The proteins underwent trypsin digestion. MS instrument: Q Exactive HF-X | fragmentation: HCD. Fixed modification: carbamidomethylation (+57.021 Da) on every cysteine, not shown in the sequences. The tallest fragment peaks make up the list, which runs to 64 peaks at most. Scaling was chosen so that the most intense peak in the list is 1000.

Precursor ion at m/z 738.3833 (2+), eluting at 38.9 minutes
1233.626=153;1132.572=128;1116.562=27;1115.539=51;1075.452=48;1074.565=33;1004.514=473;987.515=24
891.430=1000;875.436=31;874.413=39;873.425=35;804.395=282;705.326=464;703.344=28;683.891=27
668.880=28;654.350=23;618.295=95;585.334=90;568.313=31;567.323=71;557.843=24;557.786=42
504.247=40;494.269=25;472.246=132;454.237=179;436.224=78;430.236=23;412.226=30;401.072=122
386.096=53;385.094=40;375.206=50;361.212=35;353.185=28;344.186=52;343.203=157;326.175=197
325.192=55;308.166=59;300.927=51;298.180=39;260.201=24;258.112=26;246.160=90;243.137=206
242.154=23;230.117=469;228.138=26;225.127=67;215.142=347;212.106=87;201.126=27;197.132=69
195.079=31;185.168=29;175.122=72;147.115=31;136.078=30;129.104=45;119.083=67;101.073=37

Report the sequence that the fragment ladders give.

Converting the precursor at m/z 738.3833 (2+) to neutral mass gives 1474.752 Da.

y series, read from the C-terminus, beginning at water plus a proton (19.018):
y1 175.122: +156.104 = R
y2 246.160: +71.038 = A
y3 375.206: +129.046 = E
y4 504.247: +129.041 = E
y5 618.295: +114.048 = N
y6 705.326: +87.031 = S
y7 804.395: +99.069 = V
y8 891.430: +87.035 = S
y9 1004.514: +113.084 = L/I
y10 1132.572: +128.058 = Q
y11 1233.626: +101.054 = T
Subtracting the last y ion from MH+: 242.13 = a gap consistent with E + L/I, or K + N

The b series is read from the N-terminus and starts from a proton (1.007):
b2 243.137: +242.130 = a gap consistent with E + L/I, or K + N
b3 344.186: +101.049 = T
b4 472.246: +128.060 = Q
b5 585.334: +113.088 = L/I

Result: [gap 242.130]TQLSVSNEEAR, incomplete where a mass is shown. L = Leu or Ile.

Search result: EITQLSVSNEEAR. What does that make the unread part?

The gap of 242.130 is EI, calculated 242.127.
Its calculated mass is 1474.726 Da, and the precursor gives 1474.752.

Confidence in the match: 0.99
Fragment assignments: 101.073 [immonium Q], 175.122 [y1], 201.126 [internal LS], 212.106 [internal TQ-H2O], 215.142 [a2], 225.127 [b2-H2O], 230.117 [internal TQ], 242.154 [internal QL], 243.137 [b2], 246.160 [y2], 325.192 [internal ITQ-H2O], 326.175 [b3-H2O], 343.203 [internal ITQ], 344.186 [b3], 375.206 [y3], 430.236 [internal TQLS], 454.237 [b4-H2O], 472.246 [b4], 504.247 [y4], 557.786 [y10-H2O++], 567.323 [b5-H2O], 585.334 [b5], 618.295 [y5], 654.350 [b6-H2O], 705.326 [y6], 804.395 [y7], 873.425 [y8-H2O], 891.430 [y8], 1004.514 [y9], 1115.539 [y10-NH3], 1132.572 [y10], 1233.626 [y11]